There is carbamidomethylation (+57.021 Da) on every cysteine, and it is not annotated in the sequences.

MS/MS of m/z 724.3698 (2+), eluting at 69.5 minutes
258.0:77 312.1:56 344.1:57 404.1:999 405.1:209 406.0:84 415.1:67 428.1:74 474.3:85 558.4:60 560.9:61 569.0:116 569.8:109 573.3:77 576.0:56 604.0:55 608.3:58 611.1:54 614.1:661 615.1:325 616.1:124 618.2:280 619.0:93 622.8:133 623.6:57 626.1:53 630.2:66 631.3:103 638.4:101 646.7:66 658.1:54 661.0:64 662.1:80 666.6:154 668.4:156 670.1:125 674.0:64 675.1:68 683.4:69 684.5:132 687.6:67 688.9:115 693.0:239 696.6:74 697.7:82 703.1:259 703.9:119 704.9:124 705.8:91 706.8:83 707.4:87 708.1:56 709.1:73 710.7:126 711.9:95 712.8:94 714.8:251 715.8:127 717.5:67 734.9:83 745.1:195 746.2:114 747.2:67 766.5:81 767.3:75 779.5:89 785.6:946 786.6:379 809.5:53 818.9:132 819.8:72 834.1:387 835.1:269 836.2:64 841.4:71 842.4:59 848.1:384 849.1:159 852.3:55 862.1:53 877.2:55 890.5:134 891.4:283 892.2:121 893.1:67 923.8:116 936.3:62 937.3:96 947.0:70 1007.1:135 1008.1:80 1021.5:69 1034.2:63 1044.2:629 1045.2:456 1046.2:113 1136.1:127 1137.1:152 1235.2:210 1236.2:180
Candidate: LVVEDFMPLPCK
Probability: 0.99
Chemical formula: C66H106N14O18S2
Theoretical neutral mass: 1446.7251 Da
Error: -0.0 ppm
Share of listed intensity explained: 40%
Bond coverage: 7 of 11
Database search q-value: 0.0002
Assigned peaks:
| m/z | ion |
|---|---|
| 404.1 | y3 |
| 614.1 | y5 |
| 1044.2 | b9 |
| 1045.2 | b9 13C |
| 834.1 | b7 |
| 615.1 | y5 13C |
| 618.2 | y10²⁺ |
| 835.1 | b7 13C |
| 703.1 | b6 |
| 1235.2 | y10 |
| 405.1 | y3 13C |
| 745.1 | y6 |
| 1236.2 | y10 13C |
| 1007.1 | y8 |
| 892.2 | y7 |
| 703.9 | b6 13C |
| 746.2 | y6 13C |
| 1008.1 | y8 13C |
| 675.1 | a6 |
| 893.1 | y7 13C |
| 312.1 | b3 |

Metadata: The digesting enzyme was trypsin. The peptide ions were fragmented by CID. Fragment tolerance: 0.5 m/z.